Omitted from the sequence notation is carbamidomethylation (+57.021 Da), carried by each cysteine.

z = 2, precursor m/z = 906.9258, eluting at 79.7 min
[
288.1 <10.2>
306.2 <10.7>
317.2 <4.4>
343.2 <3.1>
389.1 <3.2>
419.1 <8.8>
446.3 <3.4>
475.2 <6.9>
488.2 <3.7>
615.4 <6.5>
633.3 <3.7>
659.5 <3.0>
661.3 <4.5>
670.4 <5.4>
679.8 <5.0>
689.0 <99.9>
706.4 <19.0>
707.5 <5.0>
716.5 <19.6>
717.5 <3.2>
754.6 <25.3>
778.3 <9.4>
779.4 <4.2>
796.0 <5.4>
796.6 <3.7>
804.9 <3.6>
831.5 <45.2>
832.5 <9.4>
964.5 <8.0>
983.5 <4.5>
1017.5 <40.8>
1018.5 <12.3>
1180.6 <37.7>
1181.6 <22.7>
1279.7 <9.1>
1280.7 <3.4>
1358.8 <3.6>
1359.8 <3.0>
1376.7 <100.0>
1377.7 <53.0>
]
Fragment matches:
317.2  y3
446.3  y4
659.5  y6
716.5  y7
831.5  y8
1017.5  y10
1180.6  y11
1279.7  y12
1376.7  y13
689.0  y13 2+
754.6  y14 2+
804.9  y15 2+
306.2  b3
633.3  b6
1358.8  y13-H2O
796.0  y15-H2O 2+
288.1  b3-H2O
419.1  b4-H2O
615.4  b6-H2O
778.3  b7-H2O
964.5  b9-H2O
717.5  y7 M+1
832.5  y8 M+1
1018.5  y10 M+1
1181.6  y11 M+1
1280.7  y12 M+1
1377.7  y13 M+1
Likeliest peptide: GFTMPVYDAN[+0.9840]GNVEGLK [very likely, 95%]
Chemical formula: C80H121N19O27S; Monoisotopic mass: 1811.8400 Da; Precursor error: -1.6 ppm; Matched intensity: 89%; Bond coverage: 11 of 16; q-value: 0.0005; Species: Mesomycoplasma hyopneumoniae; Stretches of unproven order: G1-F2, D8-A9, N12-V13, G15-K17

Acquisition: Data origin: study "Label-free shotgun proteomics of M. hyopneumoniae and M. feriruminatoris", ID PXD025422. Organisms in this study: Mesomycoplasma hyopneumoniae 232 and Mycoplasma feriruminatoris. Sample conditions: strain: 232; material: cells; medium: Hayflick medium without glucose with 0.5% sodium pyruvate; time: 48 h growth. The digest was prepared with trypsin. How were the spectra acquired? On LTQ Orbitrap Velos, using CID. Expect fragment mass errors of up to 0.5 m/z.